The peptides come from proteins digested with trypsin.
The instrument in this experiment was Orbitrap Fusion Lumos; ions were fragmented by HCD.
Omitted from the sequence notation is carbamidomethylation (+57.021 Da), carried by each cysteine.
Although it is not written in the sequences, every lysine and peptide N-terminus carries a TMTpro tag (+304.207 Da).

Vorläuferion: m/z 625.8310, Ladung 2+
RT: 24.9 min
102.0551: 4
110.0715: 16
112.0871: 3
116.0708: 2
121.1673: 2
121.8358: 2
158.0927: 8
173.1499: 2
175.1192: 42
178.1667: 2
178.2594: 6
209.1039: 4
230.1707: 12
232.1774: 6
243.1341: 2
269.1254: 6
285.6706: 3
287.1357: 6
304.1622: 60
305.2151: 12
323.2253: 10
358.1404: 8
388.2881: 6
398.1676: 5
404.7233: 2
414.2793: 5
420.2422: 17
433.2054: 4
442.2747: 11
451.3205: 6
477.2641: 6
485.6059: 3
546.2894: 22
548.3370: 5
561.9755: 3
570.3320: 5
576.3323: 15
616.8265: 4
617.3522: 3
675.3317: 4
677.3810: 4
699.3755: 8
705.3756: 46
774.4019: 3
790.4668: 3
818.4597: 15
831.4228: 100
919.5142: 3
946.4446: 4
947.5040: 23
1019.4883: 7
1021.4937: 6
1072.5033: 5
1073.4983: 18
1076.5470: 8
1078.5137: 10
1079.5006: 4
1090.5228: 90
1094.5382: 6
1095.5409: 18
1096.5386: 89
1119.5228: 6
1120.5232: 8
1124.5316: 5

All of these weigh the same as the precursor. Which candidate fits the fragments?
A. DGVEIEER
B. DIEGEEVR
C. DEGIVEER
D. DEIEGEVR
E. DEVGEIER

(A)

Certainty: 99%
Fragment ions: 831.4228 y_7; 304.1622 y_2; 705.3756 b_4; 175.1192 y_1; 947.5040 b_6; 546.2894 y_4; 420.2422 b_1; 576.3323 b_3; 818.4597 b_5; 305.2151 tag ion; 158.0927 y_1-NH3; 1076.5470 b_7; 287.1357 y_2-NH3; 477.2641 b_2; 548.3370 a_3; 677.3810 a_4; 616.8265 precursor-H2O++; 102.0551 imm. E; 433.2054 y_3; 675.3317 y_5; 790.4668 a_5; 919.5142 a_6; 774.4019 y_6; 112.0871 imm. R-NH3; 243.1341 internal-EI